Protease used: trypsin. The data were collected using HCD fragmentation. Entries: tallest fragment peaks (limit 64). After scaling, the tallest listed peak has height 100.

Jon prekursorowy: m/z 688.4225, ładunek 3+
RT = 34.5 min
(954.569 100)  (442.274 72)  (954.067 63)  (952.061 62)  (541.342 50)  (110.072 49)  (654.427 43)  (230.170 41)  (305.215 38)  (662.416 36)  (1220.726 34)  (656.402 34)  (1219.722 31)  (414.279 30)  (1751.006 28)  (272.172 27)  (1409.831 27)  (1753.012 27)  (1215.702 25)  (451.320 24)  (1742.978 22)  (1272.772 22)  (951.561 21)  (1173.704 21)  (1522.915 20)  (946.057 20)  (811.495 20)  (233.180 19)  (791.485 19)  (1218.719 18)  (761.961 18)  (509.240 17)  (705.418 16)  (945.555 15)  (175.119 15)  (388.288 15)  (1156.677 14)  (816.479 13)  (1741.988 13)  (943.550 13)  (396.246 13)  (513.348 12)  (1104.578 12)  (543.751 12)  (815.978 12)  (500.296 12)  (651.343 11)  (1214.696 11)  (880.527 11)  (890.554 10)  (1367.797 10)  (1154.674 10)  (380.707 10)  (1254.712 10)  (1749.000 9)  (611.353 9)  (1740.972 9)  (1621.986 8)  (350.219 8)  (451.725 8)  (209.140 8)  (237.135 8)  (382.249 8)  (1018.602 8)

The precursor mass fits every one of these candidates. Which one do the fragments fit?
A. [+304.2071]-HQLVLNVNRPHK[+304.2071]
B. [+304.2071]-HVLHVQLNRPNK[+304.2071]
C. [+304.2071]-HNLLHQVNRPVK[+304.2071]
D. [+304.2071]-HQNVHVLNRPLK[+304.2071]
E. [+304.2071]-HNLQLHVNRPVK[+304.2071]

The answer is B.

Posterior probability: 99%
Peak assignments:
110.072 → Imm-H
305.215 → cleaved tag
350.219 → internal VLH
396.246 → b4^2+
414.279 → a1
442.274 → b1
451.320 → y1
513.348 → a2
541.342 → b2
654.427 → b3
662.416 → y3
705.418 → y9^2+
761.961 → y10^2+
791.485 → b4
811.495 → y11^2+
890.554 → b5
1156.677 → y7-17
1173.704 → y7
1272.772 → y8
1409.831 → y9
1522.915 → y10
1621.986 → y11